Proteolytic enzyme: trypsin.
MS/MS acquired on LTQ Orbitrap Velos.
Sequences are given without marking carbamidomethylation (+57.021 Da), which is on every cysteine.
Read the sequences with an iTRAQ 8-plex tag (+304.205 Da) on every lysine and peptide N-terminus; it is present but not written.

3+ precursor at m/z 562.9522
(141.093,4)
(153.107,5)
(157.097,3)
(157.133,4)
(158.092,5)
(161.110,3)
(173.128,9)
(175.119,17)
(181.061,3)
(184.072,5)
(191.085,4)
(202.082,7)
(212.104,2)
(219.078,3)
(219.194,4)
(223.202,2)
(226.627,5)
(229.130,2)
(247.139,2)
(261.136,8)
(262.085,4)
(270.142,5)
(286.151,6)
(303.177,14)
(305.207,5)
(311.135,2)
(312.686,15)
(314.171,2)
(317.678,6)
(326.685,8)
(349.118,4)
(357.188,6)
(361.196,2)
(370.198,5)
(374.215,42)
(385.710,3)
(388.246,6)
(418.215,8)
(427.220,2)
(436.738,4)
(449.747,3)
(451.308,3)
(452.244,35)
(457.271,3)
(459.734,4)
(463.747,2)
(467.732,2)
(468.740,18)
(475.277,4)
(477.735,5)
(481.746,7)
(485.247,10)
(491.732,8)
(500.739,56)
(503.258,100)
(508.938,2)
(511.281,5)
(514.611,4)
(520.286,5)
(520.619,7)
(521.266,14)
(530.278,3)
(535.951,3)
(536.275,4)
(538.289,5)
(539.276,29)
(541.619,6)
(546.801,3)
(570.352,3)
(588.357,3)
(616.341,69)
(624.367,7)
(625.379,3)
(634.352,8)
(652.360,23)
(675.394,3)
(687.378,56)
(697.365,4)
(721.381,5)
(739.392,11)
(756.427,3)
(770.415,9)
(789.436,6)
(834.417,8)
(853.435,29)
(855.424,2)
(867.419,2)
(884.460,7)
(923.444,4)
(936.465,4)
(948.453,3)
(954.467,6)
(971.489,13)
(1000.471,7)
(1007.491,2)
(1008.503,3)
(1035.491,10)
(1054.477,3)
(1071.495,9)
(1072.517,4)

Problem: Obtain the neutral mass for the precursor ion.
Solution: The m/z less the proton mass (1.00728), all multiplied by 3, is 1685.835 Da.

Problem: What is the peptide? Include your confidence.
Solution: M[+15.9949]SISNM[+15.9949]AIEAGAR
Posterior probability: 99%

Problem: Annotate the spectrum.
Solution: 158.09 is y1-NH3; 175.12 is y1; 184.07 is int(SN-H2O); 191.09 is int(M[+15.9949]A-CO); 202.08 is int(SN); 219.08 is int(M[+15.9949]A); 229.13 is y2-NH3; 262.09 is int(NM[+15.9949]); 286.15 is y3-NH3; 303.18 is y3; 314.17 is int(AIE); 349.12 is int(SNM[+15.9949]); 357.19 is y4-NH3; 374.22 is y4; 452.24 is b1; 475.28 is b2-CH4SO; 485.25 is y5-H2O; 503.26 is y5; 511.28 is a2; 521.27 is b2-H2O; 539.28 is b2; 541.62 is prec-CH4SO+++; 616.34 is y6; 624.37 is a3; 634.35 is b3-H2O; 652.36 is b3; 675.39 is b4-CH4SO; 687.38 is y7; 721.38 is b4-H2O; 739.39 is b4; 770.42 is y8-CH4SO; 789.44 is b5-CH4SO; 834.42 is y8; 853.44 is b5; 884.46 is y9-CH4SO; 948.45 is y9; 971.49 is y10-CH4SO; 1000.47 is b6; 1035.49 is y10; 1054.48 is b7-NH3; 1071.50 is b7

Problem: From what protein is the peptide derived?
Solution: 3-isopropylmalate dehydratase (PHATRDRAFT_24772, B7FPZ8), residues 260 to 272.